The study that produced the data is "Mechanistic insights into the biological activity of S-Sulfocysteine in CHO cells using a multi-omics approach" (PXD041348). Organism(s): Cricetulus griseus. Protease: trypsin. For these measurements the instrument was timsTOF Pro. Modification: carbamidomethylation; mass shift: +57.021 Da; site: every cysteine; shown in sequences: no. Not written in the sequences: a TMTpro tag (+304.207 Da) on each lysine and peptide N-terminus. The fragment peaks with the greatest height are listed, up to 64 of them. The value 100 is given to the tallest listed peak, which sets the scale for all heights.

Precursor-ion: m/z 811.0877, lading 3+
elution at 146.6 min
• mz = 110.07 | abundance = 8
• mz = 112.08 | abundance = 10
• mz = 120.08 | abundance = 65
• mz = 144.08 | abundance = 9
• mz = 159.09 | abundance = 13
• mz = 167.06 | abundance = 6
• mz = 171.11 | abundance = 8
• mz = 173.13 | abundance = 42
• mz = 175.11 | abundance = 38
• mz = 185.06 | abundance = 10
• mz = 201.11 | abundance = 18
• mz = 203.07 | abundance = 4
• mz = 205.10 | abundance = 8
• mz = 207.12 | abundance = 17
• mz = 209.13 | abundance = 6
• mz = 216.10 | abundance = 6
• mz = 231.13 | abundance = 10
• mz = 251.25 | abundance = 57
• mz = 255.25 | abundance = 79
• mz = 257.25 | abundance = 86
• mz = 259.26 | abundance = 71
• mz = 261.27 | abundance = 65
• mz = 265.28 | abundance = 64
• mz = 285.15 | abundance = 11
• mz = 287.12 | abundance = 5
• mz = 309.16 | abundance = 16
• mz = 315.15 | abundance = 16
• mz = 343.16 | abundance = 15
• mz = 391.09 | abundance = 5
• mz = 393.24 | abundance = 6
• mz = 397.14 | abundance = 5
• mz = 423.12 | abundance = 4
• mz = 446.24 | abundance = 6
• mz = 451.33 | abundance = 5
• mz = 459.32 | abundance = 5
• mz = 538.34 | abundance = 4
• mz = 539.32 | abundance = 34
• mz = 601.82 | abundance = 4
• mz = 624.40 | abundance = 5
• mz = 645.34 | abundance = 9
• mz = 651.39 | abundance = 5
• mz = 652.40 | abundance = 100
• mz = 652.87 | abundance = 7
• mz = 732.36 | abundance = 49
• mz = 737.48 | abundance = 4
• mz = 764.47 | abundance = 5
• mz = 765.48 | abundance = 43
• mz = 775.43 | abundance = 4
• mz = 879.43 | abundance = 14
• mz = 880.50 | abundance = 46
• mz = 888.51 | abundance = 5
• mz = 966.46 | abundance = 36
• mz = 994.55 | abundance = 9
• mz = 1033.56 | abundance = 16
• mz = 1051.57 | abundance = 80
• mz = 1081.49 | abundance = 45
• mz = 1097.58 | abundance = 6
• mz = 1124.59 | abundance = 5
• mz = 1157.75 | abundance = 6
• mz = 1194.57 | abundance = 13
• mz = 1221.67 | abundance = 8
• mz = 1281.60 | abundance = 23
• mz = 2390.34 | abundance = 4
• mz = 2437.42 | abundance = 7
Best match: SFLIDNGVSLDSFSQAAAER (confidence 99%)
Modifications: only the fixed ones | Molecular formula: C100[13C]7H168N26[15N]2O36 | Calculated mass: 2430.2352 Da | Mass error: +2.5 ppm | Intensity explained: 43% | Bond coverage: 14 of 19 | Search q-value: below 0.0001 | Measured neutral mass: 2430.241 Da
Marked peaks:
  112.08 R-NH3 immonium
  120.08 F immonium
  446.24 y4
  539.32 b2
  624.40 a3
  645.34 y6
  652.40 b3
  732.36 y7
  737.48 a4
  765.48 b4
  879.43 y8
  880.50 b5
  966.46 y9
  994.55 b6
  1033.56 b7-H2O
  1051.57 b7
  1081.49 y10
  1194.57 y11
  1281.60 y12